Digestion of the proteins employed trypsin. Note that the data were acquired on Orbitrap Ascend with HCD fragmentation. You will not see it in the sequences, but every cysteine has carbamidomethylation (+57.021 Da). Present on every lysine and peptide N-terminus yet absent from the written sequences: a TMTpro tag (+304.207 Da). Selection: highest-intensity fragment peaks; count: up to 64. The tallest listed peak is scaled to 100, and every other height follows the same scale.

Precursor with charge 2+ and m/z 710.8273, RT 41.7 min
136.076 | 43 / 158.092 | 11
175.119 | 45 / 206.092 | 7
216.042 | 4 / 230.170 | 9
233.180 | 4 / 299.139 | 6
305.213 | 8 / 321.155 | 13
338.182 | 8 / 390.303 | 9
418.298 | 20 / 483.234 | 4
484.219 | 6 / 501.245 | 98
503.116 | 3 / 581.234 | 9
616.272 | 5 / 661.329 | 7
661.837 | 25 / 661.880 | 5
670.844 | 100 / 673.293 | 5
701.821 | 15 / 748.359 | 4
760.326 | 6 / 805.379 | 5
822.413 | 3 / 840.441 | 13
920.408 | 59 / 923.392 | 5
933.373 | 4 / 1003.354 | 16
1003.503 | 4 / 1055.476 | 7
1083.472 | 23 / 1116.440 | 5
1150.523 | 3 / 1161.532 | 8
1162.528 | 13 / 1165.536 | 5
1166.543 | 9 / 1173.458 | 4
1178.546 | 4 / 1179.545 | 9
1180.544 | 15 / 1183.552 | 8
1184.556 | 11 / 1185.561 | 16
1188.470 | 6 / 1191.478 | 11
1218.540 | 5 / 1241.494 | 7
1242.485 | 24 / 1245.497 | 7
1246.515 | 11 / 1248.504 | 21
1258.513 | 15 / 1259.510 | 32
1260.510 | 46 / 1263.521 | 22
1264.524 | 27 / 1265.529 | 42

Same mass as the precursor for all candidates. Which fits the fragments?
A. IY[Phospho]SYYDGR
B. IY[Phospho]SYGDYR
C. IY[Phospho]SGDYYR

It is C, IY[Phospho]SGDYYR. b and y ions matched to peaks: 8 for A, 10 for B and 13 for C.

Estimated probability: 0.85
Alternatives: LY[Phospho]SGDYYR - 0.10
Peak assignments, assuming the first:
Y immonium 136.08
y(1)-NH3 158.09
y(1) 175.12
Y(ph) immonium 216.04
whole tag 305.21
y(2)-NH3 321.16
y(2) 338.18
a(1) 390.30
b(1) 418.30
y(3)-H2O 483.23
y(3)-NH3 484.22
y(3) 501.25
internal-Y[Phospho]SGD 503.12
y(4) 616.27
b(2) 661.33
prec-H3PO4++ 661.84
y(5) 673.29
prec-H2O++ 701.82
b(3) 748.36
y(6) 760.33
b(4) 805.38
b(5) 920.41
y(7) 1003.35
a(6) 1055.48
b(6) 1083.47